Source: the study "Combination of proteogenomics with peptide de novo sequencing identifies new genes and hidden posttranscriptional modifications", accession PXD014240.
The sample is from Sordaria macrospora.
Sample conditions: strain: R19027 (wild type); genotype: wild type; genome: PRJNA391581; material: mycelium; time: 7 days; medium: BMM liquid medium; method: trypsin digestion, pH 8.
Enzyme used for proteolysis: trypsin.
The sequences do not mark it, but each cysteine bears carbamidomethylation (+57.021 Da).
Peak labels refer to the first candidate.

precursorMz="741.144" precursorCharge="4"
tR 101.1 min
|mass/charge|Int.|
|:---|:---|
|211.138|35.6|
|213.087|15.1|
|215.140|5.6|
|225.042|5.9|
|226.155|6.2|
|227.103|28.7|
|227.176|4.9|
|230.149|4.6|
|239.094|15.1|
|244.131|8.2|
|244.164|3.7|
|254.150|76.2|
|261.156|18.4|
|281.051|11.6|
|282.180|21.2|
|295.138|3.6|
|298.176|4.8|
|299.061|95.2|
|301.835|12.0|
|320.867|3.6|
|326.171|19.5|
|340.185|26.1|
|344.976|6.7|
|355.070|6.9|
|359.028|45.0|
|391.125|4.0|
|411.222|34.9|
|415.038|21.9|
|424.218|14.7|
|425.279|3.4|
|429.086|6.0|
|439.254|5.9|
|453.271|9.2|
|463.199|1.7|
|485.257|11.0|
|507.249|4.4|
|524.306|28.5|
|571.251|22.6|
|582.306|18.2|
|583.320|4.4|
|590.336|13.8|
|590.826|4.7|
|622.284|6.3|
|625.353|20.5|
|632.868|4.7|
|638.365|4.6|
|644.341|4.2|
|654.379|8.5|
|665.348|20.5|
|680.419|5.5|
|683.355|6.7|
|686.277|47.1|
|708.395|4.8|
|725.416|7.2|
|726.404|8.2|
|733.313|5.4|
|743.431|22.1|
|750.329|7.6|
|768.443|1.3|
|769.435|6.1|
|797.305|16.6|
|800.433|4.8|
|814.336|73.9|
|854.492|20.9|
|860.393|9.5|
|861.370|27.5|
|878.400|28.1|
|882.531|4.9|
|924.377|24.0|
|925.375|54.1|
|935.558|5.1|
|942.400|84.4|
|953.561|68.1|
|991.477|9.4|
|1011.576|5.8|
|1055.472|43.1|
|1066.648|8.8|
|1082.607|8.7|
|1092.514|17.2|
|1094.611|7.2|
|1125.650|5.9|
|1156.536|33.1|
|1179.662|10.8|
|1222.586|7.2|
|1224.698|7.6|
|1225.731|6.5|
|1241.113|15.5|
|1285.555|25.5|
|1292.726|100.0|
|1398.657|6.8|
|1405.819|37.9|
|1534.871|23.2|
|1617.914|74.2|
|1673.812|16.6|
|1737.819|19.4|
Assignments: y2 +NK (261.156); y3 +Y (424.218); y4 +M(ox) (571.251); y5 +D (686.277); y6 +Q (814.336); y7 +Q (942.400); y8 +I (1055.472); y9 +T (1156.536); y10 +E (1285.555); y11 +L (1398.657); y14 +PEL (1737.819); b11 (1125.650); b12 +V (1224.698); y2-NH3 (244.131); y5-CH4SO (622.284); y6-NH3 (797.305); y7-CH4SO (878.400); y7-H2O (924.377); y7-NH3 (925.375); y7-NH3 2+ (463.199); y8-CH4SO (991.477); b3-H2O (254.150); a3 (244.164); int. PIA (282.180); int. VPE (326.171); int. PEL (340.185); int. QDM(ox) (391.125); int. PIAE (411.222); int. VPEL (439.254); int. PELL (453.271); int. ELLE (485.257); int. PIAEL (524.306); int. PELLE (582.306); int. PIAELT (625.353); int. PELLET (683.355)
Leading candidate: GTIPIAELTTKVPELLETIQQDM(ox)YNK
ID confidence: 90%
Also possible: -
Elemental formula: C131H217N31O44S | Precursor neutral mass: 2960.547 Da